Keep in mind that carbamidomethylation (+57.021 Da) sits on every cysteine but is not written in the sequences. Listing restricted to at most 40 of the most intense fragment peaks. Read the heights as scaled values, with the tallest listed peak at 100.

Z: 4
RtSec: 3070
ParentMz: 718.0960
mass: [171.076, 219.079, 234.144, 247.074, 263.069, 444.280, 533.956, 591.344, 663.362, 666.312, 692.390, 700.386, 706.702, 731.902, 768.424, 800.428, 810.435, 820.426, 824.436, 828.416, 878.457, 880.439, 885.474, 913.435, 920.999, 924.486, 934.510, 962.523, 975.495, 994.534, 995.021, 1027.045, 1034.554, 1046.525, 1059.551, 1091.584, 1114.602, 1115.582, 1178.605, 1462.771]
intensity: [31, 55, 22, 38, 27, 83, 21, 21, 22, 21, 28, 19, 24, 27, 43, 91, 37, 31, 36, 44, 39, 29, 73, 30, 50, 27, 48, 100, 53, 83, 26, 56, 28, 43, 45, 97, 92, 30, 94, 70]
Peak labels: y2 234.14, y4 444.28, y5 591.34, y6 692.39, y8 934.51, y10 1178.61, y13 1462.77, y13++ 731.90, y14++ 800.43, y14+++ 533.96, y16++ 885.47, y17++ 921.00, y18++ 994.53, y18+++ 663.36, y20++ 1115.58, b2 247.07, y10-CH4SO 1114.60, y14-CH4SO++ 768.42, a2 219.08, int(DM[+15.9949]) 263.07
Candidate: DMMDM[+15.9949]LEFAGLHGVKPM[+15.9949]IETFPLSK
Certainty: 45%
Lower-ranked matches: DMM[+15.9949]DMLEFAGLHGVKPM[+15.9949]IETFPLSK (35%); DM[+15.9949]MDMLEFAGLHGVKPM[+15.9949]IETFPLSK (20%)
Protein match: Enoyl reductase (ER) domain-containing protein (PPAR00522_LOCUS15430, A0A7S0VAU5)
Observed mass: 2868.355 Da

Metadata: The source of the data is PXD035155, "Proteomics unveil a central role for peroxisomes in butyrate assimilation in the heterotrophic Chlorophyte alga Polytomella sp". The sample material stems from Polytomella sp. SAG 198.80. Sample conditions: strain: SAG 198.80; material: cells; medium: HAP medium with acetate (1 gC/L); time: exponential growth phase. Protein cleavage by trypsin. What were the spectra measured on? Q Exactive HF.